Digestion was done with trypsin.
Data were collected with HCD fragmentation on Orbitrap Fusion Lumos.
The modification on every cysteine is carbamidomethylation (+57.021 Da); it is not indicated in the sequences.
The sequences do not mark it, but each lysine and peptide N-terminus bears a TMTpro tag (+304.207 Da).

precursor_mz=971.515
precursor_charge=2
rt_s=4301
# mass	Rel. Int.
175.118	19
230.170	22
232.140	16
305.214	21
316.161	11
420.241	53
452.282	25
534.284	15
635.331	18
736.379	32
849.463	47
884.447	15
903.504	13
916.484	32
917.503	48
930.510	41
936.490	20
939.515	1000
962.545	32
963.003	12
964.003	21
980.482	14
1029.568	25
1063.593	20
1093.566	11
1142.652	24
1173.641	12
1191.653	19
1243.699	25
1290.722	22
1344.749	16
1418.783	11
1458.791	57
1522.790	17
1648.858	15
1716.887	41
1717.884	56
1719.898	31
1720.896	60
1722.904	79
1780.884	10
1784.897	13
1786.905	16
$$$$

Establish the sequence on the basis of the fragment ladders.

Precursor: m/z 971.515; charge: 2+; neutral mass: 1941.015 Da.

Start at 19.018 (water plus a proton) and follow the y series from the C-terminus:
y1 175.118: +156.100 = R
y? 980.482: +805.364 = a gap that this step does not resolve
y? 1093.566: +113.084 = L/I
y? 1522.790: +429.224 = a gap that this step does not resolve
Gap between the last y ion and the whole peptide (MH+): 419.23 = D with the terminal +304.21

b-ion series, N-terminus onward, starting at 1.007 (a proton):
b1 420.241: +419.234 = D with the terminal +304.21
b2 534.284: +114.043 = N
b3 635.331: +101.047 = T
b4 736.379: +101.048 = T
b5 849.463: +113.084 = L/I
b6 962.545: +113.082 = L/I
b7 1063.593: +101.048 = T
b8 1191.653: +128.060 = Q
b9 1290.722: +99.069 = V
b10 1418.783: +128.061 = Q

Between the cleavages of b 1418.783 and y 175.118, by the precursor mass: 349.13 = possibly W + Y

Sequence with mass gaps: DNTTLLTQVQ{349.13}R. Mass does not tell L from I, so L stands for either.

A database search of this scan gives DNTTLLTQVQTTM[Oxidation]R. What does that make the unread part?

TTM[Oxidation] accounts for the 349.13 gap (calc. 349.131).
Calculated mass 1941.016 Da; observed 1941.015 Da.

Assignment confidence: firm
Assigned peaks: 175.12: y_1 | 305.21: intact tag | 420.24: b_1 | 534.28: b_2 | 635.33: b_3 | 736.38: b_4 | 849.46: b_5 | 916.48: y_8-CH4SO | 939.52: precursor-CH4SO++ | 962.55: b_6 | 963.00: precursor-NH3++ | 980.48: y_8 | 1029.57: y_9-CH4SO | 1063.59: b_7 | 1093.57: y_9 | 1142.65: y_10-CH4SO | 1173.64: b_8-H2O | 1191.65: b_8 | 1243.70: y_11-CH4SO | 1290.72: b_9 | 1344.75: y_12-CH4SO | 1418.78: b_10 | 1458.79: y_13-CH4SO | 1522.79: y_13